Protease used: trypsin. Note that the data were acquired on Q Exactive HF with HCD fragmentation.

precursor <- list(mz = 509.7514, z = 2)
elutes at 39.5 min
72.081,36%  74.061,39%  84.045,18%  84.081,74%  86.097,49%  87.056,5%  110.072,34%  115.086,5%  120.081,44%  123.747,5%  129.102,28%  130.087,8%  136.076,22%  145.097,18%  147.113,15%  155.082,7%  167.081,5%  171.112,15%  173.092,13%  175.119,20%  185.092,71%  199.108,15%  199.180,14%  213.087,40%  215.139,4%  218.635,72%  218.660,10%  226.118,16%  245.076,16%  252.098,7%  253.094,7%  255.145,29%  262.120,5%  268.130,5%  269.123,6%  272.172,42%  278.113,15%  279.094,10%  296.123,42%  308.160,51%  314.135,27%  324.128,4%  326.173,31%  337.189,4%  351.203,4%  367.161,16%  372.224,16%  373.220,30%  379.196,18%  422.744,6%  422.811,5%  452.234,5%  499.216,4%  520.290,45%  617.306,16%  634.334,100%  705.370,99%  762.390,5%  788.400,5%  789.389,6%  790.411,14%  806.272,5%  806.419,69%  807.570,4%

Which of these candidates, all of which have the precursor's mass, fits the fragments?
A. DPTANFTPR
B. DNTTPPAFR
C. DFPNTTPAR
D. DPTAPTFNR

The answer is A, DPTANFTPR.

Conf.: very strong
Fragment annotation: {"y5": 634.334, "y6": 705.370, "a2": 185.092, "y7": 806.419, "y4": 520.290, "immonium F": 120.081, "b3-H2O": 296.123, "y2": 272.172, "b2": 213.087, "immonium T": 74.061, "y3": 373.220, "y2-NH3": 255.145, "b3": 314.135, "y1": 175.119, "internal-TA-CO": 145.097, "b4-H2O": 367.161, "y5-NH3": 617.306, "internal-PT-CO": 171.112, "internal-PT": 199.108, "internal-TA": 173.092, "internal-TA-H2O": 155.082, "y7-NH3": 789.389, "y8^2": 452.234, "immonium N": 87.056, "y7-H2O": 788.400, "internal-NF": 262.120, "b5": 499.216}